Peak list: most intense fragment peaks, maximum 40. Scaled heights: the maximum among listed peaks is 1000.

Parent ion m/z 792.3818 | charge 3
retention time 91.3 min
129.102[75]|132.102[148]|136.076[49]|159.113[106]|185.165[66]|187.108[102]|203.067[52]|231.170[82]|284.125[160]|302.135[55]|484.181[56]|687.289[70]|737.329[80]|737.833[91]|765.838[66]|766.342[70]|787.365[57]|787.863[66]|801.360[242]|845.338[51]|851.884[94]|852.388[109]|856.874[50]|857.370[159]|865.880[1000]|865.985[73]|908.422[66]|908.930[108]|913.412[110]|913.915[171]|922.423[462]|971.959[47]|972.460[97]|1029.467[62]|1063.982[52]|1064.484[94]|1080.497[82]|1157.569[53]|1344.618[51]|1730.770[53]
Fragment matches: 865.88 (b17++); 922.42 (b18++); 801.36 (b16++); 913.92 (b18-NH3++); 284.13 (internal-VDS-H2O); 857.37 (b17-NH3++); 132.10 (y1); 913.41 (b18-H2O++); 159.11 (internal-SV-CO); 187.11 (internal-SV); 972.46 (b19++ M+1); 1064.48 (b21-NH3++); 737.83 (b14++ M+1); 231.17 (y2); 1080.50 (b11); 737.33 (b14++); 766.34 (b15++ M+1); 687.29 (b7); 765.84 (b15++); 1029.47 (b20++); 484.18 (b6-NH3); 302.14 (internal-VDS); 1730.77 (b17); 1063.98 (b21-H2O++); 203.07 (internal-DS); 1344.62 (b13); 856.87 (b17-H2O++); 136.08 (imm. Y); 971.96 (b19++)
ID: SGAGNNWAKGHYTEGAELVDSVL
Conf.: 99%
Close rivals: none in contention
Mods: none
Chemical formula: C103H155N29O36
Monoisotopic mass: 2374.1190 Da
Cleavages seen: 12 of 22
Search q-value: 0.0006
Observed mass: 2374.124 Da
Specificity: one end was not made by the enzyme
Order not fixed by the main ion series: S1-W7, A8-H11, Y12-T13

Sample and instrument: Sample origin: Trichoplusia ni. Sample details: strain: High Five cells; material: purified recombinant human UBR4/KCMF1/CALM1 complex with copurified insect proteins; extract: HisTrap affinity and size-exclusion purification. The digesting enzyme was Asp-N. Instrument: Orbitrap Exploris 480 (fragmentation by HCD).